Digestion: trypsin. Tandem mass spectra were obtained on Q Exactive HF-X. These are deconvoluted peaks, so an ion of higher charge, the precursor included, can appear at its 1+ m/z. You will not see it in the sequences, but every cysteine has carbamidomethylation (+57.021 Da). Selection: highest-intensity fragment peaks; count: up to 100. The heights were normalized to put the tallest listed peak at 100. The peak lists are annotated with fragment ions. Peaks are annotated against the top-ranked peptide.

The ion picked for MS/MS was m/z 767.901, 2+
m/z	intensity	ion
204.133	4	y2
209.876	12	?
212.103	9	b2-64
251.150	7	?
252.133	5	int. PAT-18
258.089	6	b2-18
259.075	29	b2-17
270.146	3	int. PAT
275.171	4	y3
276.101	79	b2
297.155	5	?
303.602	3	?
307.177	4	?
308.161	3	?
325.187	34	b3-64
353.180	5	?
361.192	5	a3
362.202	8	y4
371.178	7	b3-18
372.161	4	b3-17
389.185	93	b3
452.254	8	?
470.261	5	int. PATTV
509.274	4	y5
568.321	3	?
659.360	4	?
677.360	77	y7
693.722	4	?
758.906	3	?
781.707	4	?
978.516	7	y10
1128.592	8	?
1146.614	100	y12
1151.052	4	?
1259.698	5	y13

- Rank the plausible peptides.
  M[+15.9949]QIPATTVPAFSAGK
Conf.: near certain, 99%
Other candidates: none

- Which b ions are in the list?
  b2 and b3.